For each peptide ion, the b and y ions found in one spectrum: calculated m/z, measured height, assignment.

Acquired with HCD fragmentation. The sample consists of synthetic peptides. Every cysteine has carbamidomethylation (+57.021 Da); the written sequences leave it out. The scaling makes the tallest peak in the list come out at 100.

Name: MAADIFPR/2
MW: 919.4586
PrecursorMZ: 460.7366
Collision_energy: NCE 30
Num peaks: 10
175.119 12 y1
203.085 53 b2
272.172 15 y2
274.122 14 b3
389.149 7 b4
419.240 31 y3
532.324 59 y4
647.351 47 y5
718.388 100 y6
789.425 62 y7

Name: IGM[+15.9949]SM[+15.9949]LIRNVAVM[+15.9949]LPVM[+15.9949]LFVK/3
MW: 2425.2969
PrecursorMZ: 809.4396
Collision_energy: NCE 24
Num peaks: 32
147.113 9 y1
246.181 3 y2
318.148 9 b3
393.250 3 y3
425.249 17 y7²⁺
481.791 6 y8²⁺
524.768 11 b9²⁺
555.309 9 y9²⁺
574.302 26 b10²⁺
604.843 9 y10²⁺
609.820 43 b11²⁺
640.361 3 y11²⁺
659.354 26 b12²⁺
732.872 63 b13²⁺
752.438 6 y6
778.384 9 b7
789.414 26 b14²⁺
824.967 9 y14²⁺
849.490 100 y7
881.510 6 y15²⁺
938.052 6 y16²⁺
962.574 26 y8
1017.535 3 b18²⁺
1048.528 3 b9
1055.085 6 y18²⁺
1109.610 29 y9
1147.596 9 b10
1157.114 3 y20²⁺
1208.678 14 y10
1218.633 14 b11
1279.715 11 y11
1317.702 9 b12

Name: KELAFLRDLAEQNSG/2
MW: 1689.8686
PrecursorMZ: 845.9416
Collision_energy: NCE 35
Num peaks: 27
163.071 51 y2
258.145 56 b2
277.114 28 y3
371.229 44 b3
405.173 12 y4
442.266 30 b4
487.277 26 b8²⁺
543.819 14 b9²⁺
579.338 16 b10²⁺
589.334 21 b5
643.859 40 b11²⁺
702.419 7 b6
707.888 28 b12²⁺
764.910 23 b13²⁺
808.426 9 b14²⁺
858.520 16 b7
973.547 67 b8
989.465 30 y9
1086.631 30 b9
1102.549 47 y10
1157.668 72 b10
1249.617 49 y11
1286.710 100 b11
1320.654 56 y12
1414.769 23 b12
1433.738 40 y13
1562.781 9 y14

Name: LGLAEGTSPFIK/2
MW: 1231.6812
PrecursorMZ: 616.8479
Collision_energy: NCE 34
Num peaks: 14
147.113 14 y1
171.113 38 b2
260.197 17 y2
284.197 51 b3
355.234 9 b4
407.265 4 y3
504.318 80 y4
591.350 25 y5
692.398 14 y6
749.419 100 y7
878.462 85 y8
949.499 100 y9
1062.583 8 y10
1119.604 31 y11

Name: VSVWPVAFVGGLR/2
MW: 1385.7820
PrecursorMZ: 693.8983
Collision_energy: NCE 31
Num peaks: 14
175.119 2 y1
187.108 4 b2
286.176 6 b3
402.246 4 y4
458.274 14 y9²⁺
472.255 10 b4
501.314 3 y5
551.314 11 y10²⁺
648.383 6 y6
719.420 12 y7
818.488 8 y8
915.541 100 y9
1101.620 10 y10
1200.689 1 y11

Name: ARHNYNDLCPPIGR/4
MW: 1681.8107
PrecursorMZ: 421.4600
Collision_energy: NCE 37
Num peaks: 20
175.119 15 y1
221.642 8 y4²⁺
228.146 7 b2
232.140 13 y2
240.127 9 b4²⁺
270.169 15 y5²⁺
321.659 10 b5²⁺
345.224 17 y3
365.204 9 b3
378.680 19 b6²⁺
436.194 100 b7²⁺
442.277 74 y4
479.247 18 b4
492.736 5 b8²⁺
539.330 47 y5
642.311 7 b5
699.361 3 y6
756.354 5 b6
871.381 46 b7
984.465 5 b8

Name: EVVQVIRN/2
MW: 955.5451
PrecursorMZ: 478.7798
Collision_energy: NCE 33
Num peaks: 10
133.061 4 y1
229.118 38 b2
289.162 24 y2
328.187 4 b3
364.724 2 y6²⁺
402.246 45 y3
456.245 3 b4
501.314 84 y4
629.373 100 y5
728.441 83 y6